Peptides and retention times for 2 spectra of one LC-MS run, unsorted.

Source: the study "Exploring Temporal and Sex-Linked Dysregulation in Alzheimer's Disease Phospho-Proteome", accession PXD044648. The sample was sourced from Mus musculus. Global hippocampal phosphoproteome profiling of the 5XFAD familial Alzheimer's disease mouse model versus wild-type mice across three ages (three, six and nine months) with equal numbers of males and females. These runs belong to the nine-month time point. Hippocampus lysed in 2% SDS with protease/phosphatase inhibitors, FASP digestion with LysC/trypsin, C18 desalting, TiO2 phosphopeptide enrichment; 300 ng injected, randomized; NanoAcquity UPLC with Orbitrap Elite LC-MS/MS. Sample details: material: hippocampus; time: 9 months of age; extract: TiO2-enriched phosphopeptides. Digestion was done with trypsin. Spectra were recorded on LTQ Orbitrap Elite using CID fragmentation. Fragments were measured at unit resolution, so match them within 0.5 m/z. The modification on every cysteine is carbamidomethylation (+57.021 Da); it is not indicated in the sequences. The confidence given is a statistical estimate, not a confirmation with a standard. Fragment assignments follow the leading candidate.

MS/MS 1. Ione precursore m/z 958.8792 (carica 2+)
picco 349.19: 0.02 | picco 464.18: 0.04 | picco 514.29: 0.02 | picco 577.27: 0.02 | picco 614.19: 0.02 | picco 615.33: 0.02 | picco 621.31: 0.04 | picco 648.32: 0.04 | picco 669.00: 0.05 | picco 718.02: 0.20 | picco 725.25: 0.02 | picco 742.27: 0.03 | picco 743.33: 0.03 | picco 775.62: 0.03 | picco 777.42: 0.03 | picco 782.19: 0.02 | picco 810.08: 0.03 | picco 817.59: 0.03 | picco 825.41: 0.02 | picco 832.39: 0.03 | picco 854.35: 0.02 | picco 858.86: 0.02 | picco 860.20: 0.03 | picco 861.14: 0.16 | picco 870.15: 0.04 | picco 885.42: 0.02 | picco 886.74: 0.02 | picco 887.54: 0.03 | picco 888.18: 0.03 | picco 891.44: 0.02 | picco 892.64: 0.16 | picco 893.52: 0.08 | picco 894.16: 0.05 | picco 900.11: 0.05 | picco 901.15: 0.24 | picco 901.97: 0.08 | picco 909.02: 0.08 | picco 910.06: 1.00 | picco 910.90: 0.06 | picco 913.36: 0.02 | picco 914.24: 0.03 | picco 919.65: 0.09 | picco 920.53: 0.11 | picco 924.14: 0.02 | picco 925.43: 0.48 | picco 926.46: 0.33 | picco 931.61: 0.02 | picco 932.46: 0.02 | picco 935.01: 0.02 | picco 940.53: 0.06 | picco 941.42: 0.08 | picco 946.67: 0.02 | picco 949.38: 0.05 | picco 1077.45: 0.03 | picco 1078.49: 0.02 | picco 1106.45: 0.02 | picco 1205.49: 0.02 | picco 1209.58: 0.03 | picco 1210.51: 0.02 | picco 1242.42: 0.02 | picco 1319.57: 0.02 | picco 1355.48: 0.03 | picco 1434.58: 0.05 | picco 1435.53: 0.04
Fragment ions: y3 = 349.19, y4 = 464.18, y5 = 577.27, y6 = 648.32, y7 = 777.42, y9 = 949.38, y10 = 1077.45, y11 = 1205.49, y13 = 1434.58, y13++ = 718.02, y9-NH3 = 932.46, b5-H3PO4 = 614.19, b6-H3PO4 = 742.27, b7-H3PO4 = 870.15, b11-H3PO4 = 1242.42, b12-H3PO4 = 1355.48, prec-H3PO4++ = 910.06, y10 iso1 = 1078.49
Possible peptides: {"S(+79.97)WEDNQQGDEALDTTK": 0.99}
Eluted at 54.2 min

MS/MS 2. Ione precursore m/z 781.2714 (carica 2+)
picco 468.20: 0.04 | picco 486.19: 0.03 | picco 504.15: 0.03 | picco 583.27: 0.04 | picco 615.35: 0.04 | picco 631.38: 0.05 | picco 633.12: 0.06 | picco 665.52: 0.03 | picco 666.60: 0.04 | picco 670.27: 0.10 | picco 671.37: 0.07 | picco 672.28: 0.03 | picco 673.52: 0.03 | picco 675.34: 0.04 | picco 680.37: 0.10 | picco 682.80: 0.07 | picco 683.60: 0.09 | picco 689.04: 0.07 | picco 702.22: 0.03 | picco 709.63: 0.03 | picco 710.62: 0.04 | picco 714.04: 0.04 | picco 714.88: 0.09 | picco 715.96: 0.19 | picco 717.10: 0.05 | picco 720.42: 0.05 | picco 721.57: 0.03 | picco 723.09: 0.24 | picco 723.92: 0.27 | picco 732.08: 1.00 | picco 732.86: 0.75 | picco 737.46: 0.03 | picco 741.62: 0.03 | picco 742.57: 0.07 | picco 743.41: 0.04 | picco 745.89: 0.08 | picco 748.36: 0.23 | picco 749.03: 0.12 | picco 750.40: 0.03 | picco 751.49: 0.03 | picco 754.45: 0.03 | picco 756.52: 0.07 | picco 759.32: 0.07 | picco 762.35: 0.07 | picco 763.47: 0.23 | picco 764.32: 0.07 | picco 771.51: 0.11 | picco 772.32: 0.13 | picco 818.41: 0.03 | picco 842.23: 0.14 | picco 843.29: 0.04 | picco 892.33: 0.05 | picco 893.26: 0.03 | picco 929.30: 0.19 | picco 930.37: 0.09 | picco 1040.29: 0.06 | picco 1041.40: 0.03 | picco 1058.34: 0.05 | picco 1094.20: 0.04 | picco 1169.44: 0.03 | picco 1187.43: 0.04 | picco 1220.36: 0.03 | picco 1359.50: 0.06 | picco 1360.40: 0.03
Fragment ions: y4 = 468.20, y5 = 583.27, y6 = 670.27, y8 = 842.23, y9 = 929.30, y10 = 1058.34, y11 = 1187.43, y13 = 1359.50, y13++ = 680.37, b5 = 504.15, b6 = 633.12, b7 = 720.42, b9 = 892.33, b11 = 1094.20, y10-H2O = 1040.29, y11-H2O = 1169.44, b5-H2O = 486.19, b7-H2O = 702.22, b8-H2O = 759.32, b13-H3PO4 = 1220.36, prec-H3PO4++ = 732.08, prec-H2O++ = 772.32, y8 iso1 = 843.29, b9 iso1 = 893.26, y9 iso1 = 930.37, y13 iso1 = 1360.40
Possible peptides: {"AMGDEESGDSDGS(+79.97)PK": 0.98}
Eluted at 35.4 min